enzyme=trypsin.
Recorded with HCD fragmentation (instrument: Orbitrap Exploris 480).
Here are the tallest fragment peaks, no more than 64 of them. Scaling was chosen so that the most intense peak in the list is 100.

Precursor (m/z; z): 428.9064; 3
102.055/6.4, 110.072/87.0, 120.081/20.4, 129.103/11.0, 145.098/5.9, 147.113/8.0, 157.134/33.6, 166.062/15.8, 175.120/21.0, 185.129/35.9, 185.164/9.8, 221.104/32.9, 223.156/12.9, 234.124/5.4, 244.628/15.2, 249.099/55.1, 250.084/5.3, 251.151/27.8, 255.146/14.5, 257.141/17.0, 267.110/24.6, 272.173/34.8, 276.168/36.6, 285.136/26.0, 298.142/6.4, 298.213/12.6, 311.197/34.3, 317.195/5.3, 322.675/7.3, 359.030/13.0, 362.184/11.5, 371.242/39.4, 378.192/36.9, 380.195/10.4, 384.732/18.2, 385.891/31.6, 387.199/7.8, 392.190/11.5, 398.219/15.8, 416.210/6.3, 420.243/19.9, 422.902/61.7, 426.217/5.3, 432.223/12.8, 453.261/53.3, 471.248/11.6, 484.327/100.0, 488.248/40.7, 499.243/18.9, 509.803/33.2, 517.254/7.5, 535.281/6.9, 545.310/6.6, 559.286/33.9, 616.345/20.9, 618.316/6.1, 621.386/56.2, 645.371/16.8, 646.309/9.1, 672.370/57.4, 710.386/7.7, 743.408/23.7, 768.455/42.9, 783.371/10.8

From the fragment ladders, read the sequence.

The neutral mass is 1283.697 Da for the 3+ precursor at m/z 428.9064.

y ions: C-terminus first, starting mass water plus a proton (19.018):
y1 175.120: +156.102 = R
y2 272.173: +97.053 = P
y3 371.242: +99.069 = V
y4 484.327: +113.085 = L/I
y5 621.386: +137.059 = H
y6 768.455: +147.069 = F
Delta (MH+ - last y): 516.25 = a gap (residues unknown)

b series, read from the N-terminus, starting from a proton (1.007):
b2 267.110: +266.103 = possibly E + H
b3 380.195: +113.085 = L/I
b4 517.254: +137.059 = H

So far the sequence reads <266.103>LHFHLVPR, with masses in place of the unread parts. L = Leu or Ile.

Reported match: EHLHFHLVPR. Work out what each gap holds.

Gap 266.103 -> EH (266.102)
The peptide's calculated mass is 1283.689 Da.

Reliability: firm
Labelled peaks: 102.06: a1, 110.07: Imm-H, 120.08: Imm-F, 175.12: y1, 223.16: int(HL-CO), 249.10: b2-H2O, 251.15: int(HL), 255.15: y2-NH3, 257.14: int(HF-CO), 267.11: b2, 272.17: y2, 285.14: int(HF), 311.20: y5²⁺, 362.18: b3-H2O, 371.24: y3, 380.20: b3, 384.73: y6²⁺, 385.89: y9³⁺, 392.19: b6-H2O²⁺, 398.22: int(LHF), 422.90: precursor-H2O³⁺, 453.26: y7²⁺, 484.33: y4, 499.24: b4-H2O, 509.80: y8²⁺, 517.25: b4, 535.28: int(HLHF), 621.39: y5, 646.31: b5-H2O, 768.46: y6, 783.37: b6-H2O
Apparently also in the isolation window: LALAPDTR/2 at m/z 428.75, with 185.13: b2, 276.17: y2, 298.21: b3, 488.25: y4, 559.29: y5, 672.37: y6, 743.41: y7